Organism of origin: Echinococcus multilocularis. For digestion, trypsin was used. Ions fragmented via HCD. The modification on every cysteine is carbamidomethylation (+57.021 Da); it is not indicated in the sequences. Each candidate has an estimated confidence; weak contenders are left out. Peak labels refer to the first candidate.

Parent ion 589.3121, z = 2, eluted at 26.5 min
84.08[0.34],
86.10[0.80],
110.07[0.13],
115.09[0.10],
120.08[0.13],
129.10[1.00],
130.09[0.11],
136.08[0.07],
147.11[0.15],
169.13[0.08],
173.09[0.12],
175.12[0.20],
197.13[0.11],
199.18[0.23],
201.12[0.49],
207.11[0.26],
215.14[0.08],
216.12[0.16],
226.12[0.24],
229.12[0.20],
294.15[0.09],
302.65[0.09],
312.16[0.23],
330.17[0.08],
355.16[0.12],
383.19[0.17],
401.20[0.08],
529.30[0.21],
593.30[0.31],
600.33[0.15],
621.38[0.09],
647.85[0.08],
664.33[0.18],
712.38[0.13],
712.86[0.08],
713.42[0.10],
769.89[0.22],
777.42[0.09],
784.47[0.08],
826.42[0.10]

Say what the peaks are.
147.11 y1, 294.15 y2, 593.30 y5, 664.33 y6, 777.42 y7, 229.12 b2, 330.17 b3, 401.20 b4, 129.10 y1-H2O, 130.09 y1-NH3, 529.30 y5-CH4SO, 600.33 y6-CH4SO, 713.42 y7-CH4SO, 312.16 b3-H2O, 383.19 b4-H2O, 201.12 a2, 84.08 K-NH3 immonium, 86.10 L/I immonium

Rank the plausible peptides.
DLTALAPTTM(+15.99)K - firm